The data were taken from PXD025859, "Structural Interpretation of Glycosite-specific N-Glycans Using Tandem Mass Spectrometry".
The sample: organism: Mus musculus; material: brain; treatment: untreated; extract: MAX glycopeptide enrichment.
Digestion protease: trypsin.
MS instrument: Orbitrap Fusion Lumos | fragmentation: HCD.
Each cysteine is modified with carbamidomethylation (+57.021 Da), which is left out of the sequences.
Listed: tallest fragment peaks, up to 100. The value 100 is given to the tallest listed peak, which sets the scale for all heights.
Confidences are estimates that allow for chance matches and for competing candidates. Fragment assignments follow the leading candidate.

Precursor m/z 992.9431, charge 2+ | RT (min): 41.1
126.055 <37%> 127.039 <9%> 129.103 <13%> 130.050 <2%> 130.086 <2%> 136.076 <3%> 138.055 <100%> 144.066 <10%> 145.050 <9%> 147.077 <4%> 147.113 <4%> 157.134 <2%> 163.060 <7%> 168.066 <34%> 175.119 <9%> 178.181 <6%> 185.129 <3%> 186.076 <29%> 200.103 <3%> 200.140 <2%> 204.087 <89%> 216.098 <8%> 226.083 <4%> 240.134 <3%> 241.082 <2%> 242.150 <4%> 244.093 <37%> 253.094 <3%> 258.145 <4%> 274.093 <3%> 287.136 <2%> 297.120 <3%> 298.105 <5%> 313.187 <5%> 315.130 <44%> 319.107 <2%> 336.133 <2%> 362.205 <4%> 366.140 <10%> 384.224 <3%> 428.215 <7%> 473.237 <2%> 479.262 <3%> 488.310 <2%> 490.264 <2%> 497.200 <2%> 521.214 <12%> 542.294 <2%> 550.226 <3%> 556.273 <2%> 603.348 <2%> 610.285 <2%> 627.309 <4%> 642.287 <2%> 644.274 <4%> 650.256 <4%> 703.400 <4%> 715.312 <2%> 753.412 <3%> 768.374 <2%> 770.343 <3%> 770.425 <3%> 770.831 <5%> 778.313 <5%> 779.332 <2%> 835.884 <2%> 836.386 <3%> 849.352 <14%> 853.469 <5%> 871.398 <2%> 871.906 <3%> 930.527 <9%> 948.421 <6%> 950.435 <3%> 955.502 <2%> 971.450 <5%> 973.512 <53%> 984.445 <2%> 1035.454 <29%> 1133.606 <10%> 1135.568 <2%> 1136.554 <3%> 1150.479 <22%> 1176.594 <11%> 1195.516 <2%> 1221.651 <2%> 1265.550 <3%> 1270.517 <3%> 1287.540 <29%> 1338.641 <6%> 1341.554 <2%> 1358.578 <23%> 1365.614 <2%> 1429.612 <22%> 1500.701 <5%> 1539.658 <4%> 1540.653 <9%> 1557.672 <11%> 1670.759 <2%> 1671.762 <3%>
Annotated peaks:
175.119 y1 +R
521.214 y4 +GQ(deam)C
650.256 y5 +E
778.313 y6 +Q
849.352 y7 +A
948.421 y8 +V
1035.454 y9 +S
1150.479 y10 +D
1287.540 y11 +H
644.274 y11++
1358.578 y12 +A
1429.612 y13 +A
715.312 y13++
1557.672 y14 +Q
1670.759 y15 +I
835.884 y15++
871.398 y16++ +A
244.093 b2 +NE
315.130 b3 +A
428.215 b4 +I
556.273 b5 +Q
627.309 b6 +A
950.435 b9 +AHD
1270.517 y11-NH3
1341.554 y12-NH3
1539.658 y14-H2O
1540.653 y14-NH3
770.831 y14-NH3++
226.083 b2-H2O
297.120 b3-H2O
298.105 b3-NH3
610.285 b6-NH3
216.098 a2
287.136 a3
240.134 internal SVA-H2O
258.145 internal SVA
313.187 internal AIQ
384.224 internal AIQA
836.386 y15++ M+1
871.906 y16++ M+1
1671.762 y15 M+1
Sequence: NEAIQAAHDSVAQEGQ(deam)CR (probable)
Modified residues: deamidation on Q16
Precursor mass error: +0.6 ppm
Species: Mus musculus
Precursor neutral mass: 1983.872 Da
Order taken from the database: N1-E2, G15-C17